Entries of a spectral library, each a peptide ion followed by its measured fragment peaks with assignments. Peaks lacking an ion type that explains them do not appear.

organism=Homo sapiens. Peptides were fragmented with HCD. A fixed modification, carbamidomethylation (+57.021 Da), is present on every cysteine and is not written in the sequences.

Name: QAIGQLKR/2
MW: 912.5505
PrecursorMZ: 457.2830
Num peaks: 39
158.093 4 y1-NH3
171.114 1 int IG
172.109 12 a2
175.120 53 y1
182.093 38 b2-H2O
183.077 7 b2-NH3
186.088 8 int GQ
200.104 8 b2
242.187 4 int LK
264.170 3 y4-NH3++
286.188 3 y2-NH3
292.680 1 y5-NH3++
295.178 6 b3-H2O
296.162 13 b3-NH3
299.173 10 int IGQ
301.194 21 y5++
303.215 17 y2
313.189 5 b3
352.199 4 b4-H2O
353.182 5 b4-NH3
357.737 12 y6++
370.213 2 b4
393.254 3 y7++
399.274 3 y3-NH3
416.301 26 y3
448.280 54 p-H2O++
448.775 50 p-NH3++
480.258 7 b5-H2O
481.248 4 b5-NH3
526.348 2 y4-H2O
527.332 5 y4-NH3
544.360 13 y4
584.355 17 y5-NH3
593.347 4 b6-H2O
601.381 100 y5
697.442 3 y6-NH3
714.466 68 y6
721.444 6 b7-H2O
785.499 10 y7
Confidence: 0.99

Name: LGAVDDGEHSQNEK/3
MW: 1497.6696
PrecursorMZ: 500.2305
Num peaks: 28
110.072 8 imm(H)
129.103 14 y1-H2O
130.087 7 y1-NH3
143.118 43 a2
147.113 13 y1
171.113 95 b2
215.104 9 int VD
242.150 35 b3
244.093 6 int NE
288.083 9 int DDG
330.128 10 int VDD
362.673 9 y6-H2O++
371.679 12 y6++
390.197 12 y3
464.709 35 y8++
513.215 12 y9-H2O++
522.224 56 y9++
570.729 26 y10-H2O++
579.737 73 y10++
605.288 61 y5
629.270 54 y11++
664.792 38 y12++
684.298 35 y13-H2O++
693.298 100 y13++
724.335 9 y6-H2O
742.348 38 y6
928.409 39 y8
1158.467 34 y10
Confidence: 0.99

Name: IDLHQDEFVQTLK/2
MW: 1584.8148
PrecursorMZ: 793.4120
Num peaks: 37
110.072 100 imm(H)
120.081 16 imm(F)
129.102 34 y1-H2O
130.086 34 y1-NH3
147.113 52 y1
223.156 22 int LH-CO
229.118 12 b2
251.150 84 int LH
260.197 22 y2
266.125 23 int HQ
361.243 44 y3
366.177 19 int DLH
379.209 14 int LHQ
381.151 13 int HQD
392.146 14 int DEF
451.266 48 a4
471.292 17 y4-H2O
472.280 23 y4-NH3
479.262 33 b4
489.305 31 y4
494.235 16 int DLHQ
588.370 21 y5
607.321 18 b5
622.816 82 y10++
679.358 27 y11++
722.347 15 b6
735.440 21 y6
851.390 24 b7
864.480 28 y7
979.509 70 y8
998.458 50 b8
1089.554 26 y9-H2O
1090.543 54 y9-NH3
1097.525 26 b9
1098.527 28 b9 M+1
1107.566 65 y9
1244.628 14 y10
Confidence: 0.99

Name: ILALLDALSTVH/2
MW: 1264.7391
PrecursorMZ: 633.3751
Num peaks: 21
110.071 18 imm(H)
156.076 51 y1
157.133 16 int LA-CO
185.128 31 int LA
199.180 100 a2
201.124 6 int LS
227.175 93 b2
255.145 14 y2
298.212 84 b3
300.154 14 int LDA
356.193 6 y3
383.300 12 a4
411.296 17 b4
413.237 15 int ALLD
443.225 22 y4
556.307 18 y5
627.341 17 y6
742.375 26 y7
855.456 27 y8
968.534 7 y9
1039.568 20 y10
Confidence: 0.99